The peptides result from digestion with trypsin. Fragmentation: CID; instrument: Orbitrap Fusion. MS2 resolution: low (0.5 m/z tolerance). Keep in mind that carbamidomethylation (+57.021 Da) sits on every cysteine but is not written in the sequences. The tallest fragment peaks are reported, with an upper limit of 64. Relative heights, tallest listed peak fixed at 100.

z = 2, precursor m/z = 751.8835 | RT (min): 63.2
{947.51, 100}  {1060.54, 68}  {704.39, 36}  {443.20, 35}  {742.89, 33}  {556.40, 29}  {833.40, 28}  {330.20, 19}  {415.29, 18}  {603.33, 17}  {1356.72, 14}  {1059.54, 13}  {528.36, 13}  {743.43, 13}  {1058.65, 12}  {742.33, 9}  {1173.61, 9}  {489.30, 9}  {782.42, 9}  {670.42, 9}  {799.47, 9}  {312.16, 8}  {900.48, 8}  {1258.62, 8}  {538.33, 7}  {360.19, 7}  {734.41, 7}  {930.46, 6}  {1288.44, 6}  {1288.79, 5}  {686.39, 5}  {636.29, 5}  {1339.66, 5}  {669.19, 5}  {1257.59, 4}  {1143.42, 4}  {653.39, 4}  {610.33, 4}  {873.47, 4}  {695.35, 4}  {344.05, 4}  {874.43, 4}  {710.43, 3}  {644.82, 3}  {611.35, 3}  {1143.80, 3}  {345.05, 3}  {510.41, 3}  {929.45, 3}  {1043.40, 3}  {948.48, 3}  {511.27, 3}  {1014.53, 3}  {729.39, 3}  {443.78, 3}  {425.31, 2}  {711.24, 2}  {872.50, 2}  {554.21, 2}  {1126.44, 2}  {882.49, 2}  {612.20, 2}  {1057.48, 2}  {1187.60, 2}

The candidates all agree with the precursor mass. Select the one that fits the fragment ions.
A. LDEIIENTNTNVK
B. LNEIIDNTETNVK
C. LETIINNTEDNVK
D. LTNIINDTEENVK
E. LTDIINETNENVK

Select E (LTDIINETNENVK). Per candidate, the matched b and y ions number 5 for A, 5 for B, 6 for C, 11 for D and 21 for E.

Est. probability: 0.99
Assigned peaks:
| m/z | ion |
|---|---|
| 312.16 | b_3-H2O+ |
| 330.20 | b_3+ |
| 360.19 | y_3+ |
| 415.29 | a_4+ |
| 425.31 | b_4-H2O+ |
| 443.20 | b_4+ |
| 489.30 | y_4+ |
| 528.36 | a_5+ |
| 538.33 | b_5-H2O+ |
| 556.40 | b_5+ |
| 603.33 | y_5+ |
| 644.82 | y_11++ |
| 653.39 | b_6-NH3+ |
| 670.42 | b_6+ |
| 695.35 | y_12++ |
| 704.39 | y_6+ |
| 742.89 | parent-H2O++ |
| 782.42 | b_7-NH3+ |
| 799.47 | b_7+ |
| 833.40 | y_7+ |
| 872.50 | a_8+ |
| 882.49 | b_8-H2O+ |
| 900.48 | b_8+ |
| 929.45 | y_8-H2O+ |
| 930.46 | y_8-NH3+ |
| 947.51 | y_8+ |
| 948.48 | y_8+ iso1 |
| 1014.53 | b_9+ |
| 1060.54 | y_9+ |
| 1173.61 | y_10+ |
| 1257.59 | b_11+ |
| 1288.79 | y_11+ |
| 1339.66 | b_12-NH3+ |
| 1356.72 | b_12+ |